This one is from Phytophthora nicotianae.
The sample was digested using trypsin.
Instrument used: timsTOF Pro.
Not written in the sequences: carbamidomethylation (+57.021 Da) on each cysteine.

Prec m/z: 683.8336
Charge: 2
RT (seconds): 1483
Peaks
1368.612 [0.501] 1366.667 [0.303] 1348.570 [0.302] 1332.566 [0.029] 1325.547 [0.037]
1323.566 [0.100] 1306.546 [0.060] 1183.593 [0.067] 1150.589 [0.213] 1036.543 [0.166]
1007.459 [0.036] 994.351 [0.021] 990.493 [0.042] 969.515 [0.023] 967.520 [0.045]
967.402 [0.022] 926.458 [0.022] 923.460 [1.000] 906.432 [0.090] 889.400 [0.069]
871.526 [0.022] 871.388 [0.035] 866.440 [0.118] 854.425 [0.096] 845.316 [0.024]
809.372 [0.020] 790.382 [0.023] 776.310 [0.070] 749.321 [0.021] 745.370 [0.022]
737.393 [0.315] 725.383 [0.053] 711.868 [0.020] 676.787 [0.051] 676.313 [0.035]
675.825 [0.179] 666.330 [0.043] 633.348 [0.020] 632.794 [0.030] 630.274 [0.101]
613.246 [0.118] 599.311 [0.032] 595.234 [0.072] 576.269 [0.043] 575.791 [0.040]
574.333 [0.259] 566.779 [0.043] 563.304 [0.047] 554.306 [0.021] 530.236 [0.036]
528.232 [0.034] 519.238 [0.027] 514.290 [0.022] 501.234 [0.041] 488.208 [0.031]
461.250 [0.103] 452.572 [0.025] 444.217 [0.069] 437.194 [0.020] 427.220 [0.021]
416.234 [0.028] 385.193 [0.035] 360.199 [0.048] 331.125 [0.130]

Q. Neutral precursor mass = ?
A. The neutral mass is 1365.653 Da, from (m/z − 1.00728) × 2.

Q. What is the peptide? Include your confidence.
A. SENLGEYLTANR - firm

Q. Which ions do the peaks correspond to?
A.
m/z 923.460: y8
m/z 737.393: y6
m/z 1366.667: p
m/z 574.333: y5
m/z 1150.589: y10
m/z 1036.543: y9
m/z 331.125: b3
m/z 866.440: y7
m/z 613.246: b6-NH3
m/z 461.250: y4
m/z 630.274: b6
m/z 906.432: b8
m/z 776.310: b7-NH3
m/z 889.400: b8-NH3
m/z 360.199: y3
m/z 501.234: b5
m/z 575.791: y10^2
m/z 1007.459: b9